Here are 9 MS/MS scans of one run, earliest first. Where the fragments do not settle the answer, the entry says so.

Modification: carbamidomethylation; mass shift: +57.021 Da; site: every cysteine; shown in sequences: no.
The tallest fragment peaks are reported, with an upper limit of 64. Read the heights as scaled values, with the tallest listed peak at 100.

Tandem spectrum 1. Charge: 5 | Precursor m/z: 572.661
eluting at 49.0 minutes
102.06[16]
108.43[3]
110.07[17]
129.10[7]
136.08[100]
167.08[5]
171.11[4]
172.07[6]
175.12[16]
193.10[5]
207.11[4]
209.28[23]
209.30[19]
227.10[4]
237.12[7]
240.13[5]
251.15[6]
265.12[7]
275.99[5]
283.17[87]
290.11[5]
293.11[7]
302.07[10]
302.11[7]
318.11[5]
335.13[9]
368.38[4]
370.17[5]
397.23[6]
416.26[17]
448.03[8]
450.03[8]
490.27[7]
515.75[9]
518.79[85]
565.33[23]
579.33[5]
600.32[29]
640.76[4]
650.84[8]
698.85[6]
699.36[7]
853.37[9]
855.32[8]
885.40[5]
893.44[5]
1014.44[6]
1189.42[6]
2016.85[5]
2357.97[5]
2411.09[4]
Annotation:
175.12 y1
565.33 y4
283.17 y4++
397.23 y6++
490.27 y8++
518.79 y9++
600.32 y10++
650.84 y11++
172.07 b2
335.13 b3
698.85 y12-H2O++
318.11 b3-NH3
227.10 internal EP
237.12 internal TY-CO
265.12 internal TY
370.17 internal PSAN
102.06 E immonium
110.07 H immonium
136.08 Y immonium
699.36 y12-H2O++ isotope
Rank 1: NGYSDEHQEEPSANTYGSVIDPHRR selected as M+1 [85%]
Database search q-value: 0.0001 | Precursor neutral mass: 2858.269 Da (M+1 peak)

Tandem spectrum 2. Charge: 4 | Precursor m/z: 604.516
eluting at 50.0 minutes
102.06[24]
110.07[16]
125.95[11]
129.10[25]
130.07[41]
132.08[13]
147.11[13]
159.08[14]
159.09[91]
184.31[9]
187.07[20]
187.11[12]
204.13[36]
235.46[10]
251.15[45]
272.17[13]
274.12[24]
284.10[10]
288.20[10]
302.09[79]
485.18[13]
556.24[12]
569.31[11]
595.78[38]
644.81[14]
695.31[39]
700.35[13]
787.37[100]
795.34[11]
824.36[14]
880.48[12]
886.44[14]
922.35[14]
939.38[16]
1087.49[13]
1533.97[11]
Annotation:
147.11 y1
204.13 y2
569.31 y5
700.35 y6
787.37 y7
886.44 y8
644.81 y12++
795.34 y14++
251.15 b2
695.31 b7
824.36 b8
939.38 b9
129.10 y1-H2O
187.11 y2-NH3
922.35 b9-NH3
187.07 internal EG
102.06 E immonium
110.07 H immonium
159.09 W immonium
Rank 1: IHEGSNGEDWNSNSVSMEHVGK selected as M+2 [75%] / IHEGSNGEDWNSN(deam)SVSMEHVGK selected as M+1 [10%] / IHEGSNGEDWN(deam)SNSVSMEHVGK selected as M+1 [10%]
Either deamidation, or the instrument picked a heavier isotope.
Precursor neutral mass: 2414.035 Da (M+2 peak)

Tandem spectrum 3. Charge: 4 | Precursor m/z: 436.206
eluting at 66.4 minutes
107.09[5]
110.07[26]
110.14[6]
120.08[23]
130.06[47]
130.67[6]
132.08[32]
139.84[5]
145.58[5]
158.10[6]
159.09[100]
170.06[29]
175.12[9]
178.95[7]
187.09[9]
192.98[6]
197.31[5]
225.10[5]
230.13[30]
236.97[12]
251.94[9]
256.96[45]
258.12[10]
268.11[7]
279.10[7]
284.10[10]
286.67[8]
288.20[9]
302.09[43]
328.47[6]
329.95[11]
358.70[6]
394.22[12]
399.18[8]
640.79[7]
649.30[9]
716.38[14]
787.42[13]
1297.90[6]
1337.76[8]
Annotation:
175.12 y1
288.20 y2
286.67 y4++
716.38 y6
358.70 y6++
787.42 y7
394.22 y7++
649.30 y12++
258.12 b2
640.79 y12-NH3++
230.13 a2
225.10 internal SH
110.07 H immonium
120.08 F immonium
159.09 W immonium
Rank 1: WAWNGDSHAGSHFLR selected as M+1 [99%]
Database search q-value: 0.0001 | From protein: Uncharacterized protein F9D24.20 (ECAP, Q9M2K5) | Organism: Arabidopsis thaliana | Precursor neutral mass: 1740.795 Da (M+1 peak)

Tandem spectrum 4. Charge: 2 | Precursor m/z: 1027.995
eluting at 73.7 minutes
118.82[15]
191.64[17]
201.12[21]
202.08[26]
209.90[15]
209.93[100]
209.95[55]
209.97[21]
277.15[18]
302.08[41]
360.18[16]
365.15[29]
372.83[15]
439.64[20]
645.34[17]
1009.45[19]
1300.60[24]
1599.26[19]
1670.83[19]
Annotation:
1009.45 y8
1300.60 y10
202.08 b2
365.15 b3
Rank 1: SNYLYLYKDEIYNNNK selected as M+1 [85%]
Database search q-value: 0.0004 | Precursor neutral mass: 2053.975 Da (M+1 peak)

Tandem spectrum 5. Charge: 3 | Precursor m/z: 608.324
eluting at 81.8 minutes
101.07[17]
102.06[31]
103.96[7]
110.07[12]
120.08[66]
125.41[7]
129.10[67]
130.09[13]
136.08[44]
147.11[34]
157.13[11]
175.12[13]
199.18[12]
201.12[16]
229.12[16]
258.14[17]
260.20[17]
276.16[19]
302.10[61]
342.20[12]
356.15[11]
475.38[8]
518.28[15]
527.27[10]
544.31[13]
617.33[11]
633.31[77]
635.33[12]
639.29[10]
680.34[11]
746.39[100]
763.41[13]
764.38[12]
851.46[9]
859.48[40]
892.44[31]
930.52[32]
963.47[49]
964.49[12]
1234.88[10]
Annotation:
147.11 y1
276.16 y2
518.28 y4
633.31 y5
746.39 y6
859.48 y7
930.52 y8
764.38 b6
892.44 b7
963.47 b8
129.10 y1-H2O
130.09 y1-NH3
258.14 y2-H2O
617.33 b5-H2O
201.12 internal LD-CO
229.12 internal LD
342.20 internal LLD
101.07 Q immonium
102.06 E immonium
136.08 Y immonium
Rank 1: KLYETEQALLDLEEK selected as M+1 [99%]
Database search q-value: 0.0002 | Precursor neutral mass: 1821.950 Da (M+1 peak)

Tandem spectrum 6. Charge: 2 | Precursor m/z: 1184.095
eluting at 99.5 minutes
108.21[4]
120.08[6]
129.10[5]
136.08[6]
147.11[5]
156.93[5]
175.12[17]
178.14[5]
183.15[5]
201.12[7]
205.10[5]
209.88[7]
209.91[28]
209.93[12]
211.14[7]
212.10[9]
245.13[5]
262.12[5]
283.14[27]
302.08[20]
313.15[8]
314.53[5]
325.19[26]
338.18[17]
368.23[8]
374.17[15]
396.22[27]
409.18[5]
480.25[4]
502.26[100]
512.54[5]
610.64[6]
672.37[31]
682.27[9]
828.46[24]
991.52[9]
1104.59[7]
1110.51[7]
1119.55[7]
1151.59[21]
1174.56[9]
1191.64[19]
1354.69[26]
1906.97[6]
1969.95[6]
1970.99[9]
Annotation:
175.12 y1
502.26 y4
672.37 y6
828.46 y8
991.52 y9
1104.59 y10
1191.64 y11
1354.69 y12
1969.95 y17
211.14 b2
325.19 b3
396.22 b4
183.15 a2
368.23 a4
201.12 internal SL
212.10 internal PN
283.14 internal PNA
136.08 Y immonium
Rank 1: LPNAPEM(ox)EIYSLYGVGIPTER selected as M+2 [99%]
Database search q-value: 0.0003 | Precursor neutral mass: 2366.175 Da (M+2 peak)

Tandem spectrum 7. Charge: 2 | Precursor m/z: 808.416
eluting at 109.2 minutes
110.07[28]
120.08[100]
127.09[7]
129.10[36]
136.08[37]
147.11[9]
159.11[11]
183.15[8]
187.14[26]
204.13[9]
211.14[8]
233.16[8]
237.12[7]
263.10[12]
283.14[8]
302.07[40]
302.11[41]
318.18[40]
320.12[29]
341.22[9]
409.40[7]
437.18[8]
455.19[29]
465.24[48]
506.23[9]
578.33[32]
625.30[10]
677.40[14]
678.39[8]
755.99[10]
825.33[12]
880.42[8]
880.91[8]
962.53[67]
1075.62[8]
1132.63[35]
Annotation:
147.11 y1
318.18 y3
465.24 y4
578.33 y5
677.40 y6
962.53 y9
1075.62 y10
1132.63 y11
263.10 b2
320.12 b3
825.33 b8
129.10 y1-H2O
302.11 b3-H2O
120.08 F immonium
136.08 Y immonium
Rank 1: FDGYGLGDIVLFGNK selected as M+1 [99%]
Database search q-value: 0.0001 | Precursor neutral mass: 1614.817 Da (M+1 peak)

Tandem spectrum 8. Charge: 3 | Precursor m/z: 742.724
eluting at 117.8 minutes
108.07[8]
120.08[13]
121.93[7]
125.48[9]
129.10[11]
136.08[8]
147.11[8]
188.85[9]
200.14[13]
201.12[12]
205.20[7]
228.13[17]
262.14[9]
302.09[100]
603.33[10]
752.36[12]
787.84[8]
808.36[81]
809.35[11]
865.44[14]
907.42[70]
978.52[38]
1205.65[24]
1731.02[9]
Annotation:
147.11 y1
262.14 y2
808.36 y7
907.42 y8
752.36 b7
865.44 b8
978.52 b9
1205.65 b11
603.33 b11++
129.10 y1-H2O
201.12 a2
200.14 internal LN-CO
228.13 internal LN
Rank 1: LDTGHIDILLNIVGCSIEDK selected as M+1 [90%]
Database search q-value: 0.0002 | Precursor neutral mass: 2225.150 Da (M+1 peak)

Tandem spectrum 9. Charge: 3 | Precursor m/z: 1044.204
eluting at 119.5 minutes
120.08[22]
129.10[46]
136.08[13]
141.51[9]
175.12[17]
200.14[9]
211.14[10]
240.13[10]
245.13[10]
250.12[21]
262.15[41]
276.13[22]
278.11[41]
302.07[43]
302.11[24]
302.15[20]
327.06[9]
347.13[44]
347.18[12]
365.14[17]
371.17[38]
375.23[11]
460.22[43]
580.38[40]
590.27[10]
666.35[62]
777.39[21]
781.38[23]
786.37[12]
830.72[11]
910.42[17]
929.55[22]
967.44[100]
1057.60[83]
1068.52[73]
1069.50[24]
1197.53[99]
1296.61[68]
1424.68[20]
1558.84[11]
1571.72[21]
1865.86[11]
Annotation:
175.12 y1
262.15 y2
375.23 y3
666.35 y6
781.38 y7
910.42 y8
967.44 y9
1197.53 y11
1296.61 y12
1424.68 y13
1571.72 y14
786.37 y14++
278.11 b2
365.14 b3
929.55 b8
1057.60 b10
1558.84 b15
590.27 y11-H2O++
347.13 b3-H2O
460.22 b4-H2O
250.12 a2
211.14 internal PL
276.13 internal FQ
302.15 internal PFG
120.08 F immonium
136.08 Y immonium
Rank 1: NYSLKPLIGAPFGSLFQVETGEDGSFLSR selected as M+1 [99%]
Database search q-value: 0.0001 | Precursor neutral mass: 3129.590 Da (M+1 peak)

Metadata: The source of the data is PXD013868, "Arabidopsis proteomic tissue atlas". Sample origin: Arabidopsis thaliana. Atlas of the proteome and phosphoproteome of 30 tissues of Arabidopsis thaliana Col-0, with protein complex profiling by size-exclusion chromatography in leaf, flower and root, and a seed protein chase experiment with cycloheximide or MG132 over 8 to 24 h. Each sample was deeply fractionated offline, so runs are fractions of samples. Sample conditions: strain: Columbia-0; genotype: wild type. The digest was prepared with trypsin. The fragmentation method was HCD, and the measurements were made on Q Exactive HF.